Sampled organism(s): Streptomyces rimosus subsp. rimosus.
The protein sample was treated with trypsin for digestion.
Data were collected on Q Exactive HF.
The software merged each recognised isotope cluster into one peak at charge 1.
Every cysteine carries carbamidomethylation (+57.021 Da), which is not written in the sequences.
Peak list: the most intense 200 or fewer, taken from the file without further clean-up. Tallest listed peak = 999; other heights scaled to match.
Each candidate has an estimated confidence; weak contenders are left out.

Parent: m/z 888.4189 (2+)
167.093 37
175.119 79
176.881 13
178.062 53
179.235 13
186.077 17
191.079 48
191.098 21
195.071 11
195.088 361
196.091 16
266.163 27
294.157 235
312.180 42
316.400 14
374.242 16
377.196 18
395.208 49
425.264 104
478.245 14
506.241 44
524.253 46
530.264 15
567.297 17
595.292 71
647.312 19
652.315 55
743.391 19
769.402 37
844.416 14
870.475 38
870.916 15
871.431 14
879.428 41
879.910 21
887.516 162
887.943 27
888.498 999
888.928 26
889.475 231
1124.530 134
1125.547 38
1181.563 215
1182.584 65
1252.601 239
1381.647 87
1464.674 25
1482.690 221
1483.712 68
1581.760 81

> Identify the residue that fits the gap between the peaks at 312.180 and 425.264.
The two peaks differ by 113.084; this matches leucine or isoleucine (L/I), residue mass 113.084.

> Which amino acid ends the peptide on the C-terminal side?
Arginine [R].

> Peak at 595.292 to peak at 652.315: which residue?
Between the peaks lies a gap of 57.023, matching glycine (G), for which the residue mass is 57.021.

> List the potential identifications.
1. GHVTEAGPEESAADLHR | confident, 99%

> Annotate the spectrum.
195.088 -> b2; 1252.601 -> y12; 294.157 -> b3; 1482.690 -> y14; 1181.563 -> y11; 1124.530 -> y10; 425.264 -> y3; 1381.647 -> y13; 1581.760 -> y15; 175.119 -> y1; 595.292 -> b6; 652.315 -> b7; 395.208 -> b4; 524.253 -> b5; 506.241 -> b5-H2O; 312.180 -> y2; 879.428 -> p-H2O 2+; 167.093 -> a2; 769.402 -> y7; 266.163 -> a3; 1464.674 -> b15; 879.910 -> p-NH3 2+; 377.196 -> b4-H2O; 196.091 -> b2 13C

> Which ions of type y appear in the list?
y1, y2, y3, y7, y10, y11, y12, y13, y14 and y15.

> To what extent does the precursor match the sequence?
Taking 888.4190 as the calculated m/z, the error equals -0.1 ppm.